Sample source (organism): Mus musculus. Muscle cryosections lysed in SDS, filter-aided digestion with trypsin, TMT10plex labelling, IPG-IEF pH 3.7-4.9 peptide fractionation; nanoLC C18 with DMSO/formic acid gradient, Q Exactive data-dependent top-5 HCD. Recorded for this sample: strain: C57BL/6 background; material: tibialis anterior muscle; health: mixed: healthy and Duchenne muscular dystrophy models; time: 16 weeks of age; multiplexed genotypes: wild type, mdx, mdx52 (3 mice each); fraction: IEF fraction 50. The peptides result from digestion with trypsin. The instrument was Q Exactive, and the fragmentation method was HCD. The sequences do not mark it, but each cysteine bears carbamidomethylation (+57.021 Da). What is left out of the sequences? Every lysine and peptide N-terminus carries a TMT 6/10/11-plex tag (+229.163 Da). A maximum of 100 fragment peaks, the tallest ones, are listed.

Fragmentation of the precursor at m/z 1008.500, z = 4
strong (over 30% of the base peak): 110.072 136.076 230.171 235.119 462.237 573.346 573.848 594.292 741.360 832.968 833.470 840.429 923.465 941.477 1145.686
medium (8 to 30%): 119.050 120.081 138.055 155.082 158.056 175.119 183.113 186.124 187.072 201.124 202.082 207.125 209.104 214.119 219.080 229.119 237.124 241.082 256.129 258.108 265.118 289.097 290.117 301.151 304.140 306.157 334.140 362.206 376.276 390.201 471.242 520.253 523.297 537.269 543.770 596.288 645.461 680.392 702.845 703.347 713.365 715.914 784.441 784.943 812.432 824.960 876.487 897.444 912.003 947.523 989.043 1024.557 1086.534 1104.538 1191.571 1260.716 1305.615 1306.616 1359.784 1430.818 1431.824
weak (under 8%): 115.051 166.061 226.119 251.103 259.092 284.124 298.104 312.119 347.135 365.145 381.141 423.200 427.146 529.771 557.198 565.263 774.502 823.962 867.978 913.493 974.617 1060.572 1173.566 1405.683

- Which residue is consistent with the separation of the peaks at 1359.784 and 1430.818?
  It works out to 71.034, which fits alanine (A) (residue mass 71.037).

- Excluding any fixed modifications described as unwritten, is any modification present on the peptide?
  Yes, specifically oxidation on M17.

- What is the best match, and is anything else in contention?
    CFGFVTYSNVEEADAAM[+15.9949]AASPHAVDGNTVELKR: firm, 99%

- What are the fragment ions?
  175.119,y1
645.461,y3
774.502,y4
974.617,y6
1145.686,y8
573.346,y8++
1260.716,y9
1359.784,y10
680.392,y10++
1430.818,y11
715.914,y11++
784.441,y12++
523.297,y12+++
832.968,y13++
876.487,y14++
912.003,y15++
947.523,y16++
390.201,b1
537.269,b2
594.292,b3
741.360,b4
840.429,b5
941.477,b6
1104.538,b7
1191.571,b8
1305.615,b9
823.962,y13-H2O++
867.978,y14-NH3++
923.465,b6-H2O
1086.534,b7-H2O
1173.566,b8-H2O
362.206,a1
713.365,a4
812.432,a5
183.113,int(VT-H2O)
186.124,int(NV-CO)
187.072,int(AD)
201.124,int(VT)
202.082,int(SN)
207.125,int(PH-CO)
209.104,int(HA)
214.119,int(NV)
219.080,int(AM[+15.9949])
229.119,int(VE)
235.119,int(PH)
237.124,int(TY-CO)
241.082,int(EE-H2O)
251.103,int(YS)
256.129,int(ASP)
258.108,int(ADA)
259.092,int(EE)
265.118,int(TY)
290.117,int(AAM[+15.9949])
301.151,int(SNV)
306.157,int(PHA)
347.135,int(YSN-H2O)
365.145,int(YSN)
423.200,int(HAVD)
520.253,int(PHAVD)
110.072,imm H
120.081,imm F
136.076,imm Y
230.171,whole tag
573.848,y8++ isotope
784.943,y12++ isotope
833.470,y13++ isotope
1306.616,b9 isotope
1431.824,y11 isotope